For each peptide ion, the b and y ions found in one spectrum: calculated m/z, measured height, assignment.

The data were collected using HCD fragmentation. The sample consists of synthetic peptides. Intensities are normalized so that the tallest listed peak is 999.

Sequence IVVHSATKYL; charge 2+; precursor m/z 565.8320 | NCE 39
[132.102] 140 <y1>
[213.160] 999 <b2>
[295.165] 480 <y2>
[312.228] 60 <b3>
[410.222] 280 <y7(2+)>
[423.260] 120 <y3>
[449.287] 230 <b4>
[459.756] 50 <y8(2+)>
[500.285] 30 <b9(2+)>
[509.290] 40 <y9(2+)>
[524.308] 60 <y4>
[536.319] 170 <b5>
[607.356] 140 <b6>
[682.377] 140 <y6>
[708.404] 130 <b7>
[819.436] 120 <y7>
[836.499] 80 <b8>
[918.504] 50 <y8>
[1017.573] 20 <y9>

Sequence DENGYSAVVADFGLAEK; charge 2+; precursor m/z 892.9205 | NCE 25
[147.113] 40 <y1>
[245.077] 120 <b2>
[276.155] 50 <y2>
[347.193] 120 <y3>
[359.120] 70 <b3>
[416.141] 280 <b4>
[460.277] 30 <y4>
[517.298] 120 <y5>
[579.205] 150 <b5>
[664.366] 180 <y6>
[666.237] 60 <b6>
[737.274] 90 <b7>
[770.886] 30 <y15(2+)>
[779.393] 240 <y7>
[836.342] 150 <b8>
[850.430] 629 <y8>
[935.411] 60 <b9>
[949.499] 999 <y9>
[1006.448] 20 <b10>
[1048.567] 579 <y10>
[1119.604] 440 <y11>
[1206.636] 999 <y12>
[1369.700] 150 <y13>
[1426.721] 150 <y14>
[1540.764] 30 <y15>

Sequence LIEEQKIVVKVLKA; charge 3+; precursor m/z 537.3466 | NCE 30
[218.150] 130 <y2>
[227.175] 220 <b2>
[279.702] 20 <y5(2+)>
[331.234] 60 <y3>
[356.218] 20 <b3>
[371.211] 10 <b6(2+)>
[378.771] 20 <y7(2+)>
[430.302] 60 <y4>
[499.360] 30 <y9(2+)>
[558.397] 80 <y5>
[563.390] 50 <y10(2+)>
[613.319] 20 <b5>
[627.911] 130 <y11(2+)>
[657.466] 70 <y6>
[692.432] 999 <y12(2+)>
[696.945] 20 <b12(2+)>
[741.414] 50 <b6>
[748.974] 260 <y13(2+)>
[756.534] 80 <y7>
[760.992] 20 <b13(2+)>
[869.618] 60 <y8>
[997.713] 30 <y9>

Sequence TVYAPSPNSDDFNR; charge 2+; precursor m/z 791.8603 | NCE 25
[201.123] 250 <b2>
[364.187] 440 <b3>
[435.224] 220 <b4>
[436.230] 60 <y3>
[482.710] 130 <y8(2+)>
[526.226] 30 <y9(2+)>
[551.257] 20 <y4>
[574.752] 609 <y10(2+)>
[610.271] 250 <y11(2+)>
[619.309] 20 <b6>
[691.802] 170 <y12(2+)>
[753.316] 20 <y6>
[964.412] 180 <y8>
[1051.444] 70 <y9>
[1148.497] 999 <y10>
[1219.534] 130 <y11>
[1382.597] 80 <y12>

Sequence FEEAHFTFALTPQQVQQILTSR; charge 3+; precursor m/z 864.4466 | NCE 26
[175.119] 30 <y1>
[262.151] 70 <y2>
[277.118] 20 <b2>
[363.199] 170 <y3>
[476.283] 170 <y4>
[540.743] 50 <b9(2+)>
[589.367] 90 <y5>
[597.285] 20 <b10(2+)>
[600.838] 10 <y10(2+)>
[614.257] 40 <b5>
[647.809] 100 <b11(2+)>
[649.365] 999 <y11(2+)>
[699.889] 130 <y12(2+)>
[717.425] 120 <y6>
[760.364] 10 <b13(2+)>
[761.325] 50 <b6>
[824.394] 40 <b14(2+)>
[845.484] 270 <y7>
[862.373] 40 <b7>
[873.928] 30 <b15(2+)>
[944.552] 170 <y8>
[1001.987] 20 <b17(2+)>
[1009.441] 60 <b8>
[1058.529] 20 <b18(2+)>
[1072.611] 160 <y9>
[1080.479] 170 <b9>
[1193.563] 160 <b10>
[1200.670] 40 <y10>
[1294.610] 230 <b11>
[1297.722] 280 <y11>
[1398.770] 20 <y12>
[1519.722] 20 <b13>

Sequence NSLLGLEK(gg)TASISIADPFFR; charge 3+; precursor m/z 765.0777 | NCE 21
[202.082] 90 <b2>
[315.166] 250 <b3>
[428.250] 230 <b4>
[533.290] 50 <y9(2+)>
[566.309] 430 <y4>
[571.314] 80 <b10(2+)>
[598.356] 200 <b6>
[614.830] 110 <b11(2+)>
[681.336] 450 <y5>
[714.888] 260 <b13(2+)>
[727.398] 70 <b7>
[752.373] 999 <y6>
[783.917] 60 <y13(2+)>
[806.949] 110 <b15(2+)>
[848.439] 110 <y14(2+)>
[864.462] 70 <b16(2+)>
[865.457] 380 <y7>
[904.981] 90 <y15(2+)>
[933.491] 470 <y16(2+)>
[952.489] 689 <y8>
[990.033] 340 <y17(2+)>
[1065.573] 110 <y9>
[1070.584] 70 <b9>
[1152.605] 120 <y10>
[1228.653] 80 <b11>
[1324.690] 70 <y12>
[1341.737] 80 <b12>

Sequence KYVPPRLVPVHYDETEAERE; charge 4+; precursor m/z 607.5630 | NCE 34
[148.060] 999 <y1>
[292.166] 86 <b2>
[304.162] 171 <y2>
[371.224] 29 <b6(2+)>
[391.234] 114 <b3>
[429.596] 86 <b11(3+)>
[433.204] 57 <y3>
[477.300] 86 <b8(2+)>
[504.241] 314 <y4>
[522.293] 86 <b13(3+)>
[525.827] 114 <b9(2+)>
[565.307] 86 <b14(3+)>
[575.361] 285 <b10(2+)>
[633.284] 257 <y5>
[639.765] 342 <y10(2+)>
[643.890] 57 <b11(2+)>
[679.673] 742 <y17(3+)>
[712.695] 371 <y18(3+)>
[734.332] 314 <y6>
[737.826] 86 <y12(2+)>
[767.050] 428 <y19(3+)>
[863.374] 285 <y7>
[970.479] 86 <y16(2+)>
[978.401] 428 <y8>
[1019.005] 257 <y17(2+)>
[1141.464] 285 <y9>
[1149.714] 29 <b10>

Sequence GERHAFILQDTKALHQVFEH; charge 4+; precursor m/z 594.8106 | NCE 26
[156.077] 705 <y1>
[276.138] 118 <b5(2+)>
[285.119] 118 <y2>
[349.672] 823 <b6(2+)>
[398.690] 59 <y6(2+)>
[406.214] 999 <b7(2+)>
[432.188] 118 <y3>
[462.756] 529 <b8(2+)>
[480.231] 118 <b4>
[484.913] 118 <y12(3+)>
[490.751] 59 <y8(2+)>
[522.607] 294 <y13(3+)>
[526.785] 235 <b9(2+)>
[531.256] 118 <y4>
[551.268] 176 <b5>
[560.302] 118 <y14(3+)>
[573.309] 118 <b15(3+)>
[584.299] 235 <b10(2+)>
[605.322] 294 <y10(2+)>
[609.325] 118 <y15(3+)>
[615.995] 235 <b16(3+)>
[649.018] 118 <b17(3+)>
[659.315] 176 <y5>
[662.836] 529 <y11(2+)>
[698.041] 59 <b18(3+)>
[698.337] 470 <b6>
[726.865] 705 <y12(2+)>
[741.055] 176 <b19(3+)>
[783.407] 705 <y13(2+)>
[796.374] 118 <y6>
[811.421] 353 <b7>
[839.949] 235 <y14(2+)>
[859.460] 118 <b15(2+)>
[923.490] 118 <b16(2+)>
[924.505] 118 <b8>

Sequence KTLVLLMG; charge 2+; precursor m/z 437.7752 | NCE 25
[207.080] 420 <y2>
[320.164] 50 <y3>
[334.739] 50 <b6(2+)>
[343.234] 20 <b3>
[400.259] 10 <b7(2+)>
[433.248] 20 <y4>
[442.302] 70 <b4>
[555.386] 220 <b5>
[668.471] 999 <b6>
[799.511] 30 <b7>

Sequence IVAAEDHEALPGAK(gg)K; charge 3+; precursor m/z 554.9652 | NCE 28
[147.113] 30 <y1>
[213.160] 190 <b2>
[284.197] 30 <b3>
[307.685] 180 <y5(2+)>
[389.251] 30 <y2>
[433.206] 20 <b8(2+)>
[460.288] 20 <y3>
[468.725] 40 <b9(2+)>
[517.309] 30 <y4>
[532.796] 30 <y9(2+)>
[590.309] 20 <y10(2+)>
[614.362] 380 <y5>
[654.831] 40 <y11(2+)>
[690.349] 100 <y12(2+)>
[725.868] 999 <y13(2+)>
[727.446] 30 <y6>
[775.402] 240 <y14(2+)>
[798.483] 30 <y7>
[927.526] 30 <y8>
[936.442] 120 <b9>
[1049.526] 60 <b10>

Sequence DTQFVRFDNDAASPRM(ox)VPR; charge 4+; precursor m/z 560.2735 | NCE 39
[175.119] 999 <y1>
[217.082] 768 <b2>
[272.172] 845 <y2>
[345.140] 192 <b3>
[371.240] 230 <y3>
[386.218] 230 <y6(2+)>
[429.734] 192 <y7(2+)>
[465.253] 384 <y8(2+)>
[500.771] 960 <y9(2+)>
[518.276] 269 <y4>
[549.939] 230 <y14(3+)>
[558.285] 269 <y10(2+)>
[582.962] 346 <y15(3+)>
[615.306] 307 <y11(2+)>
[631.984] 653 <y16(3+)>
[672.820] 115 <y12(2+)>
[674.671] 346 <y17(3+)>
[746.354] 154 <y13(2+)>
[1009.474] 77 <b8>
[1123.517] 77 <b9>

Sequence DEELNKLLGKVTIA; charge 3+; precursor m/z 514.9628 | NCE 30
[203.139] 160 <y2>
[245.077] 999 <b2>
[304.187] 70 <y3>
[365.174] 70 <b6(2+)>
[374.119] 470 <b3>
[471.821] 80 <y9(2+)>
[487.203] 140 <b4>
[528.842] 150 <y10(2+)>
[531.350] 30 <y5>
[585.384] 280 <y11(2+)>
[588.372] 709 <y6>
[601.246] 110 <b5>
[620.351] 40 <b11(2+)>
[649.906] 599 <y12(2+)>
[670.875] 210 <b12(2+)>
[701.456] 420 <y7>
[729.341] 210 <b6>
[814.540] 110 <y8>
[842.425] 380 <b7>
[942.635] 30 <y9>
[955.509] 120 <b8>

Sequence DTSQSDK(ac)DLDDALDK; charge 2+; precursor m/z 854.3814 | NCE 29
[147.113] 150 <y1>
[217.082] 420 <b2>
[262.140] 420 <y2>
[304.114] 40 <b3>
[375.224] 210 <y3>
[432.173] 70 <b4>
[446.261] 310 <y4>
[519.205] 100 <b5>
[537.769] 50 <y9(2+)>
[561.288] 290 <y5>
[595.283] 10 <y10(2+)>
[634.231] 20 <b6>
[676.315] 390 <y6>
[702.828] 50 <y12(2+)>
[746.344] 70 <y13(2+)>
[789.399] 310 <y7>
[804.337] 10 <b7>
[904.426] 639 <y8>
[919.364] 30 <b8>
[1074.531] 360 <y9>
[1189.558] 490 <y10>
[1276.590] 999 <y11>
[1404.649] 40 <y12>
[1491.681] 70 <y13>